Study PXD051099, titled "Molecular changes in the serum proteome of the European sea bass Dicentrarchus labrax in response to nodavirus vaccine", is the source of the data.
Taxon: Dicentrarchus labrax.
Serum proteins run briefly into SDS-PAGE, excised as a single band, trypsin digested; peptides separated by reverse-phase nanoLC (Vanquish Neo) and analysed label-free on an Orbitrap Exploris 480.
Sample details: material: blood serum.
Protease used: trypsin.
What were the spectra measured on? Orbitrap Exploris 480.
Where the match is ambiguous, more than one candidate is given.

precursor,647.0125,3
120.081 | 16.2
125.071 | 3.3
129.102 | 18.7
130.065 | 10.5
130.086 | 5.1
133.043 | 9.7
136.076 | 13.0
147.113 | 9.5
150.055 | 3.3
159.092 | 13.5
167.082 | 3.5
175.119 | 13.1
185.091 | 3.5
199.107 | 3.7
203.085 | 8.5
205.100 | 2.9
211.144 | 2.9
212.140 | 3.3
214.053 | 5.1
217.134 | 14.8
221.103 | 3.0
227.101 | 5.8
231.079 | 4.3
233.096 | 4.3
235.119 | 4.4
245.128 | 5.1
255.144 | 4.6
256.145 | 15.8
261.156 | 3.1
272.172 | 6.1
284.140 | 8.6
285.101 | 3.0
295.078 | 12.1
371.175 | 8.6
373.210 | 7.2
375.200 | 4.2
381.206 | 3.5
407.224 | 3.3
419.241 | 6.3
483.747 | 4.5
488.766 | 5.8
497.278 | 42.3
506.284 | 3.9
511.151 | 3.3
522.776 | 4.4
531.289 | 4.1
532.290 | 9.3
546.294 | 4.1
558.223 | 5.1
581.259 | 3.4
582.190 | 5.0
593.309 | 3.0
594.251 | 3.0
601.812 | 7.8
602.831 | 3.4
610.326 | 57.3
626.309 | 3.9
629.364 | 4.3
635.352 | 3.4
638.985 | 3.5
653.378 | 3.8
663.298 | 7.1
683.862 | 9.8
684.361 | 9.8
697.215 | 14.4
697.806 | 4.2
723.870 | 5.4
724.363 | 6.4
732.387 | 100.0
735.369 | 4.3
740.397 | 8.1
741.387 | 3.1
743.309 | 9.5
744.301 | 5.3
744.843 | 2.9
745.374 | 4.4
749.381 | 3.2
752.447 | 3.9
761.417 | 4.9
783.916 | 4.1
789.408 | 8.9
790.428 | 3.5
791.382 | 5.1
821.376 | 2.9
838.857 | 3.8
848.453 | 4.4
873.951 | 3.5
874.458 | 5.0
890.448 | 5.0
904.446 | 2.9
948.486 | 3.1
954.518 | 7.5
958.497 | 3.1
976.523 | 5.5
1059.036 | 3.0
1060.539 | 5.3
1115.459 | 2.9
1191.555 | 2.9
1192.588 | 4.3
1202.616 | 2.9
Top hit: SRPVVNVMAHLSFQPEK
ID confidence: highly likely
Mods: none
Elemental formula: C86H139N25O24S
Precursor error: +0.6 ppm
Intensity explained: 12%
Bonds covered: 7 of 16
Residues whose order the peaks leave open: S1-N6, M8-A9, S12-Q14, P15-E16
Matched peaks: Imm-F = 120.081 | y1-H2O = 129.102 | y1-NH3 = 130.086 | y1 = 147.113 | y3 = 373.210 | b10++ = 546.294 | b11++ = 602.831 | b6 = 653.378 | y6 = 735.369 | y13-H2O++ = 741.387 | b7 = 752.447 | b14++ = 783.916 | y7 = 848.453 | b9 = 954.518